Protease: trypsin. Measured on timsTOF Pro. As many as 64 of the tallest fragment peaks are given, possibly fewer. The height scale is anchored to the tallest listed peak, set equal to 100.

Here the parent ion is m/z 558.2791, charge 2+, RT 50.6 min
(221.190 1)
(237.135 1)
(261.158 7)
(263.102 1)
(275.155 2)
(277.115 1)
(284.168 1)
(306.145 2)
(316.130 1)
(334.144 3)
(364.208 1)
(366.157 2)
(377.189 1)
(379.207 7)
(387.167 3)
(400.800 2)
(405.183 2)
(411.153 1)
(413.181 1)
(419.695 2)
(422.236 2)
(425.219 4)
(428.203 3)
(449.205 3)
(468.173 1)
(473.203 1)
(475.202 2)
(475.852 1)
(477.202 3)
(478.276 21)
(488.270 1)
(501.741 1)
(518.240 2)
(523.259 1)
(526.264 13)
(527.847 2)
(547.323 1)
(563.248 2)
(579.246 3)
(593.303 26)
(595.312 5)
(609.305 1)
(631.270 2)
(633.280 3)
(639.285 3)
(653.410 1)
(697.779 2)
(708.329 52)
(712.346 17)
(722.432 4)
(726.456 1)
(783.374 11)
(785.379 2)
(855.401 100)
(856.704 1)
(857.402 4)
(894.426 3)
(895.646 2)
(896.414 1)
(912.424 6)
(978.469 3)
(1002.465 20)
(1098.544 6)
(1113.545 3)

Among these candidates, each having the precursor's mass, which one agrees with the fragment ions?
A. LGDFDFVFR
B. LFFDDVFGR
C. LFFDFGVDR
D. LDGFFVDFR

(B)

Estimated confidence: near certain, 99%
Assignments: 261.16 (b2) | 263.10 (int. FD) | 379.21 (y3) | 419.70 (y7-NH3²⁺) | 428.20 (y7²⁺) | 478.28 (y4) | 501.74 (y8²⁺) | 523.26 (b4) | 593.30 (y5) | 708.33 (y6) | 855.40 (y7) | 1002.47 (y8)